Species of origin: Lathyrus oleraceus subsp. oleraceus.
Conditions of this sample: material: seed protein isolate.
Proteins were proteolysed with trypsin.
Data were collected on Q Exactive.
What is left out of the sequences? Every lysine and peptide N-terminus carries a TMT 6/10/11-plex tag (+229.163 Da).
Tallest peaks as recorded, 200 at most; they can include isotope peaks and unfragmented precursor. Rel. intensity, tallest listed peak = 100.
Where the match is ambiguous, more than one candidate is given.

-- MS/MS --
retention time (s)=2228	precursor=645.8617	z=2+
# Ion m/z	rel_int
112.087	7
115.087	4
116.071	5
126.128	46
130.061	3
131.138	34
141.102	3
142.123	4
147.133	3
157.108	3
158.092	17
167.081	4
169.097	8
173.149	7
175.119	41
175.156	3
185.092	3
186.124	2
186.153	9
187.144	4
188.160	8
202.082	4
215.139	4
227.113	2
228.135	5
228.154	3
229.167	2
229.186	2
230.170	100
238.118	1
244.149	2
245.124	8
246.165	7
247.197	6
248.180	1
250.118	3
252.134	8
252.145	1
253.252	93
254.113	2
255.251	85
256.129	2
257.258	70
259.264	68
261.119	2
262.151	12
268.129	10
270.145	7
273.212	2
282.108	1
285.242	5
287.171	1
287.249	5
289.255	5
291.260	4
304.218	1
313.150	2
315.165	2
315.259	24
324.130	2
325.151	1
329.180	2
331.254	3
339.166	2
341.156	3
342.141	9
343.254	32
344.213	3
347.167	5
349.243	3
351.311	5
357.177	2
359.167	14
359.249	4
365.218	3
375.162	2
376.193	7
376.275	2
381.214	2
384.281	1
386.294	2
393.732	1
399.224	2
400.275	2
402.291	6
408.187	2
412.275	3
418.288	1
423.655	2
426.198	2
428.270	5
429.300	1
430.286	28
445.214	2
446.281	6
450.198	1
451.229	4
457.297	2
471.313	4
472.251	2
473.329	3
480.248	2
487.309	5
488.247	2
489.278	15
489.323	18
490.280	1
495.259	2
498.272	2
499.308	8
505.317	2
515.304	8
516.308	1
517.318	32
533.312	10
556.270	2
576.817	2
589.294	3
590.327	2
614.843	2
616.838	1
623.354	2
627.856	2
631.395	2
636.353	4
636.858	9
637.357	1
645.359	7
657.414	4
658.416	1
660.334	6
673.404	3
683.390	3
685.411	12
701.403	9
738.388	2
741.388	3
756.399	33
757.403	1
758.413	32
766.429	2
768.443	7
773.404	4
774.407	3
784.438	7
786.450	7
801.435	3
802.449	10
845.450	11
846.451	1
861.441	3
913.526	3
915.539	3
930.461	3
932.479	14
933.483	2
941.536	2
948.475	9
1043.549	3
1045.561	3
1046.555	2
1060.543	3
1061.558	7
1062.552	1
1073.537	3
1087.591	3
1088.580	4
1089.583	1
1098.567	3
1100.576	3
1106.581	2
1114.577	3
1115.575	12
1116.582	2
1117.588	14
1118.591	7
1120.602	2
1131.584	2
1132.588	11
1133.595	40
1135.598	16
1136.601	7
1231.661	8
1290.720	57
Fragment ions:
mz,ion
112.087,imm(R-NH3)
126.128,tag reporter
131.138,tag reporter
157.108,y1-H2O
158.092,y1-NH3
175.119,y1
230.170,tag ion
315.259,a1
343.254,b1
386.294,a2
428.270,y4-H2O
446.281,y4
533.312,y5
636.858,parent-H2O^2+
637.357,parent-H2O^2+ iso1
741.388,b5-NH3
758.413,b5
845.450,b6
846.451,b6 iso1
930.461,y9-H2O
932.479,b7
933.483,b7 iso1
948.475,y9
1045.561,b8
1290.720,parent
Proposed peptide: LAQESSSLAR (good, 90%)
Elemental formula: C51[13C]4H96N15[15N]O19
Theoretical neutral mass: 1289.7142 Da
Error: -4.2 ppm
Share of listed intensity explained: 31%
Cleavages seen: 6 of 9
Protein match: Histone H2B.3, variant 3 (KIW84_064704, A0A9D4WDF0)
Location: 84-93
Organism: Pisum sativum
Observed mass: 1289.709 Da
Stretches of unproven order: A2-S5